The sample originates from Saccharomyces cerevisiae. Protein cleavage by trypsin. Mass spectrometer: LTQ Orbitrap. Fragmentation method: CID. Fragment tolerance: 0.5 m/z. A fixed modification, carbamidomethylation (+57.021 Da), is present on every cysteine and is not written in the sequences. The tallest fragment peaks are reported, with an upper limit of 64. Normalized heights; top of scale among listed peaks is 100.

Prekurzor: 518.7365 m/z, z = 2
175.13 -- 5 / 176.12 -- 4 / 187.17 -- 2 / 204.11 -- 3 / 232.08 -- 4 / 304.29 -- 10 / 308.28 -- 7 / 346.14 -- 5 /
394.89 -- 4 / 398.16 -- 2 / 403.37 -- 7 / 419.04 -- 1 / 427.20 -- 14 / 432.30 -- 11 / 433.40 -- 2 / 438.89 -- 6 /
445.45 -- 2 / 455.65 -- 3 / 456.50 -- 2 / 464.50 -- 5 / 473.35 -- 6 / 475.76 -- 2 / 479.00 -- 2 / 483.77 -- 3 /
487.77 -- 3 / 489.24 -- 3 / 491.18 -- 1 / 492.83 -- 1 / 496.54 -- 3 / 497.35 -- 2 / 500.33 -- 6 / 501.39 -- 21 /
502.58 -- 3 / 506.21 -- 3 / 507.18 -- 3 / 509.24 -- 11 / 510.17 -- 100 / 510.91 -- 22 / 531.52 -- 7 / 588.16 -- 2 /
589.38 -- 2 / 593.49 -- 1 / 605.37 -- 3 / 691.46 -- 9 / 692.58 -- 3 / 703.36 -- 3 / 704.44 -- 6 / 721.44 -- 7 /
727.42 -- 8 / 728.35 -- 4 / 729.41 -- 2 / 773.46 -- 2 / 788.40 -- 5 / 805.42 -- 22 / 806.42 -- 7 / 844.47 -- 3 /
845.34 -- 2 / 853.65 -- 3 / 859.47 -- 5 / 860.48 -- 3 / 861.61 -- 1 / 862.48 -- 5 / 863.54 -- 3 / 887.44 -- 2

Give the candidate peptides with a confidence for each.
CANCVKER
Chance of being right: 0.99

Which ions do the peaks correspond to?
175.13 y(1), 204.11 a(2), 232.08 b(2), 304.29 y(2), 346.14 b(3), 432.30 y(3), 433.40 y(3) isotope, 489.24 b(4)-NH3, 506.21 b(4), 510.17 prec-H2O 2+, 531.52 y(4), 605.37 b(5), 691.46 y(5), 692.58 y(5) isotope, 788.40 y(6)-NH3, 805.42 y(6), 806.42 y(6) isotope, 844.47 b(7)-H2O, 859.47 y(7)-NH3, 860.48 y(7)-NH3 isotope, 862.48 b(7), 863.54 b(7) isotope

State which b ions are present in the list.
b2, b3, b4, b5 and b7.

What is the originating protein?
Large ribosomal subunit protein eL34A (RPL34A, P87262), residues 81 to 88; it is shared, with other genes numbering 1.

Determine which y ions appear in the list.
y1, y2, y3, y4, y5 and y6.